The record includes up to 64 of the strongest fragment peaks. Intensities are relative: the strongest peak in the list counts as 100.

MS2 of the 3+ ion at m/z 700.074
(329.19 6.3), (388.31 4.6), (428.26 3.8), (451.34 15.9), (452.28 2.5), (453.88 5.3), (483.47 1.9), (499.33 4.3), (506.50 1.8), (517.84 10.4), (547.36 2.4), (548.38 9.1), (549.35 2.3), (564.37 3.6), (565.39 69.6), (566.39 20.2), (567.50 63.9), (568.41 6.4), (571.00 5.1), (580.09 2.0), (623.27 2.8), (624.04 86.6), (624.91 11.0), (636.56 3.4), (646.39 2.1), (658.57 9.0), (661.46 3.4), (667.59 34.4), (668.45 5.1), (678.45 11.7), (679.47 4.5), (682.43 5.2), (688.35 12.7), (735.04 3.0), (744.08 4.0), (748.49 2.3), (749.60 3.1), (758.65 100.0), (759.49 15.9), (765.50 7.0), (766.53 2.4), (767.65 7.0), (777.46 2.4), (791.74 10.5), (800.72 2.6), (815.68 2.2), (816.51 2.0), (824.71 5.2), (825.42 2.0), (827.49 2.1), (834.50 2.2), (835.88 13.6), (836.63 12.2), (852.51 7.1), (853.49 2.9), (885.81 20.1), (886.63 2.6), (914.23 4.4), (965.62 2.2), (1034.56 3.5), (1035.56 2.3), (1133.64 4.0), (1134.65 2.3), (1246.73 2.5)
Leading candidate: [TMTpro]-LVEMEQVLSSLNK[TMTpro]
ID confidence: high
Next best: none close
Calculated monoisotopic mass: 2097.2001 Da; Explained intensity: 73%; Bond coverage: 10 of 12; Source protein: ABC-type organic anion transporter ABCA8 (ABCA8, O94911); Residues: 818-830; Taxon: Homo sapiens; Observed mass: 2097.200 Da; Residues whose order the peaks leave open: L1-V2, E5-Q6
Assigned peaks: {"451.34": "y1", "565.39": "y2", "678.45": "y3", "765.50": "y4", "852.51": "y5", "965.62": "y6", "791.74": "y11²⁺", "646.39": "b3", "777.46": "b4", "1034.56": "b6", "517.84": "b6²⁺", "1133.64": "b7", "567.50": "b7²⁺", "1246.73": "b8", "624.04": "b8²⁺", "667.59": "b9²⁺", "547.36": "y2-H2O", "548.38": "y2-NH3", "748.49": "y4-NH3", "834.50": "y5-H2O", "499.33": "b2-H2O", "658.57": "b9-H2O²⁺", "758.65": "b11-H2O²⁺", "452.28": "y1 isotope", "549.35": "y2-NH3 isotope", "566.39": "y2 isotope", "679.47": "y3 isotope", "766.53": "y4 isotope", "853.49": "y5 isotope", "1035.56": "b6 isotope", "1134.65": "b7 isotope"}

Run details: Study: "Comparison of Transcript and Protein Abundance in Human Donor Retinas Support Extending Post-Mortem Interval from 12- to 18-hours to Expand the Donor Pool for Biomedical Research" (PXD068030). Organism: Homo sapiens. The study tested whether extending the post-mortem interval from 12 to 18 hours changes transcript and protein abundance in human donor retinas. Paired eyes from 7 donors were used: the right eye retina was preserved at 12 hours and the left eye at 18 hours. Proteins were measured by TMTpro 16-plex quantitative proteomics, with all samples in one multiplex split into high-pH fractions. Experimental condition: material: retina (macular punch inferior to fovea); mixed in multiplex: post-mortem interval 12 h and 18 h, 7 donors; fraction: high pH fraction 33% acetonitrile. Proteins were subjected to digestion with trypsin. MS/MS on Orbitrap Eclipse, fragmentation by CID. Fragment tolerance: 0.5 m/z.